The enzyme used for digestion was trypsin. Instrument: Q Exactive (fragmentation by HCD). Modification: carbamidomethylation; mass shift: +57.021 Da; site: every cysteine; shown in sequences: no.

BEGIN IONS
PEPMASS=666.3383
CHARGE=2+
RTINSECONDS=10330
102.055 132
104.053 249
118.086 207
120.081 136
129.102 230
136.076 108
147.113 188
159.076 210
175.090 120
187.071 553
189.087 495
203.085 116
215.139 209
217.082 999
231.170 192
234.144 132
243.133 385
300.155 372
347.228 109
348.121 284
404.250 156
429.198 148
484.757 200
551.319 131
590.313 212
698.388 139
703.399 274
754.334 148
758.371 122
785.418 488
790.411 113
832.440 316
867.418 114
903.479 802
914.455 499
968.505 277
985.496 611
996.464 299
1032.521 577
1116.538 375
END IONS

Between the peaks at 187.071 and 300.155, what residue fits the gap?
The difference is 113.084, which corresponds to leucine or isoleucine (L/I), residue mass 113.084.

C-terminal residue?
Lysine, written K.

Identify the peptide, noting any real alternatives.
1. DALEAEINELSK	0.99

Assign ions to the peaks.
102.055  Imm-E
129.102  y1-H2O+
147.113  y1+
159.076  a2+
187.071  b2+
234.144  y2+
300.155  b3+
347.228  y3+
429.198  b4+
590.313  y5+
703.399  y6+
832.440  y7+
903.479  y8+
1032.521  y9+

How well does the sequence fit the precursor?
The theoretical m/z is 666.3381, which gives an error of +0.3 ppm.

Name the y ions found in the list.
y1, y2, y3, y5, y6, y7, y8 and y9.

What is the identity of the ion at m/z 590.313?
The peak at m/z 590.313 is assigned to y5+, which represents the last 5 residues (NELSK), charge 1+.